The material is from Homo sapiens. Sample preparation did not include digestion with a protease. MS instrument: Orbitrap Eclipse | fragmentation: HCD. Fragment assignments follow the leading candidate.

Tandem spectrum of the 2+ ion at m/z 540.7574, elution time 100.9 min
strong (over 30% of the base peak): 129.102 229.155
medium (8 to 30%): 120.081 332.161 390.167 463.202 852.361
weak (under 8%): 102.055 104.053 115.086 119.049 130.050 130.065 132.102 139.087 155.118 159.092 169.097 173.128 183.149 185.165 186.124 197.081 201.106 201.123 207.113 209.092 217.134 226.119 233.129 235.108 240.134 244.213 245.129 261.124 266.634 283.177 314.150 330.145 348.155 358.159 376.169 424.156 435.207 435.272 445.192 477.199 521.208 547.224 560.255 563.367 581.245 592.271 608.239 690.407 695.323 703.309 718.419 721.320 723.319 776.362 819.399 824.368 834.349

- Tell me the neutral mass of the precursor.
  The calculation (m/z − 1.00728) × 2 returns 1079.500 Da.

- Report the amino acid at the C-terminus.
  Leucine or isoleucine, written L/I.

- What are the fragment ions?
  132.10 is y1 +L, 229.16 is y2 +P, 376.17 is b3 +MPF, 463.20 is b4 +S, 560.26 is b5 +P, 723.32 is b6 +Y, 852.36 is b7 +E, 358.16 is b3-H2O, 445.19 is b4-H2O, 834.35 is b7-H2O, 201.11 is a2, 435.21 is a4, 695.32 is a6, 824.37 is a7, 207.11 is internal-FS-CO, 217.13 is internal-PF-CO, 233.13 is internal-PY-CO, 235.11 is internal-FS, 245.13 is internal-PF, 261.12 is internal-PY, 314.15 is internal-PFS-H2O, 330.15 is internal-SPY-H2O, 332.16 is internal-PFS, 348.16 is internal-SPY, 390.17 is internal-PYE, 477.20 is internal-SPYE, 721.32 is internal-PFSPYE, 102.06 is imm. E, 104.05 is imm. M, 120.08 is imm. F

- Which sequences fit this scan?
  MPFSPYEPL
Confidence in the match: 99%
Competing matches: nothing close

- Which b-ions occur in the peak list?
  b3, b4, b5, b6 and b7.

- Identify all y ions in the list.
  y1 and y2.

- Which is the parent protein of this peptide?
  Clusterin (CLU, P10909), residues 230 to 238.